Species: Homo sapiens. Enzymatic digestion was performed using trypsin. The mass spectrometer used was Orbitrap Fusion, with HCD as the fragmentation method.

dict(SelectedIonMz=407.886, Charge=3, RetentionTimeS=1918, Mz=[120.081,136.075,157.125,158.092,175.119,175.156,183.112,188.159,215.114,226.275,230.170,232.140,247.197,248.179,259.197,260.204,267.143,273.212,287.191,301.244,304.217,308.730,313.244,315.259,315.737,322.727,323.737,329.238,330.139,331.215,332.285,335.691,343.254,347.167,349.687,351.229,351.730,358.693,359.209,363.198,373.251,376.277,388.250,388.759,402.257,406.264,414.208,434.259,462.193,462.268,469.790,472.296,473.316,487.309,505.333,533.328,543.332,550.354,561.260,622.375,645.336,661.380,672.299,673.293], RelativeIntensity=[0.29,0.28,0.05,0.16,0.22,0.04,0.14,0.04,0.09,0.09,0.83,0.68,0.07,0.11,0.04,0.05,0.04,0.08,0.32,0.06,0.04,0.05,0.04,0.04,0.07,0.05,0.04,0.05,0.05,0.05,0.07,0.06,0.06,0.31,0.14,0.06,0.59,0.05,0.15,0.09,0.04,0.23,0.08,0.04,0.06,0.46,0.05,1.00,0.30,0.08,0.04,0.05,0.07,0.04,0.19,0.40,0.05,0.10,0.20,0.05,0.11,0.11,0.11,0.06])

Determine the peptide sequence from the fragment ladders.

A neutral mass of 1220.636 Da follows from the precursor at m/z 407.886 with charge 3+.

y ladder, read from the C-terminal end, beginning with water plus a proton (19.018):
y1 175.119: +156.101 = R
y2 232.140: +57.021 = G
y3 347.167: +115.027 = D
y4 462.193: +115.026 = D
y5 561.260: +99.067 = V
End of the y ladder to MH+: 660.38 = an unread stretch

Take a proton (1.007) as the start and read the b series from the N-terminus:
b1 287.191: +286.184 = G with the terminal +229.16
b2 434.259: +147.068 = F
b3 533.328: +99.069 = V
b4 661.380: +128.052 = Q

So the match is (tmt)-GFVQVDDGR, and its mass works out to 1220.635 Da.

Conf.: confident
Fragment matches:
  120.081 imm F
  158.092 y1-NH3
  175.119 y1
  215.114 y2-NH3
  230.170 whole tag
  232.140 y2
  259.197 a1
  287.191 b1
  330.139 y3-NH3
  347.167 y3
  406.264 a2
  434.259 b2
  462.193 y4
  505.333 a3
  533.328 b3
  561.260 y5
  661.380 b4
  672.299 y6-NH3